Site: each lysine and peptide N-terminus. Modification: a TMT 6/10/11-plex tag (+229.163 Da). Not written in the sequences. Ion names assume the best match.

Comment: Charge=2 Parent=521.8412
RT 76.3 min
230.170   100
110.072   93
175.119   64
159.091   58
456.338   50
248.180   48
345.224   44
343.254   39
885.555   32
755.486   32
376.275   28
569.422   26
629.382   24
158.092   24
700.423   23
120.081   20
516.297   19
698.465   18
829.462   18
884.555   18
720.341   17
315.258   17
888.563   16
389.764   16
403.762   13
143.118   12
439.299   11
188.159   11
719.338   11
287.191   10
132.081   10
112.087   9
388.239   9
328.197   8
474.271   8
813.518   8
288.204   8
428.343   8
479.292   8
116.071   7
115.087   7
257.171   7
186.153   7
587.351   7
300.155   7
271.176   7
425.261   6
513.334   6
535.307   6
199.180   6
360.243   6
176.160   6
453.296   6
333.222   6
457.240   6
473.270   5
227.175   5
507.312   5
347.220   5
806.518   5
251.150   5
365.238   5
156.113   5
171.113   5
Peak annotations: 175.119 is y1 +R; 288.204 is y2 +I; 345.224 is y3 +G; 474.271 is y4 +E; 587.351 is y5 +I; 343.254 is b1 +L; 456.338 is b2 +I; 569.422 is b3 +I; 698.465 is b4 +E; 755.486 is b5 +G; 158.092 is y1-NH3; 271.176 is y2-NH3; 328.197 is y3-NH3; 457.240 is y4-NH3; 315.258 is a1; 428.343 is a2; 513.334 is precursor-NH3++; 300.155 is internal IEG; 112.087 is immonium R-NH3; 230.170 is tag ion
Peptide matches: {"LIIEGIR": 0.99}
Modifications: only the fixed ones | Formula: C45[13C]4H88N11[15N]O12 | Precursor error: -6.8 ppm | Matched intensity: 43% | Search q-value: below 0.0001 | Neutral mass: 1041.668 Da

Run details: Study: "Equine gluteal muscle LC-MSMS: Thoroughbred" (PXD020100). The sample was prepared from Equus caballus. Recorded for this sample: strain: Thoroughbred; material: gluteus medius muscle; mixed groups: 5 RER-susceptible and 5 control horses in one TMT11 multiplex. Proteolysis was carried out with trypsin. The instrument used was Q Exactive HF.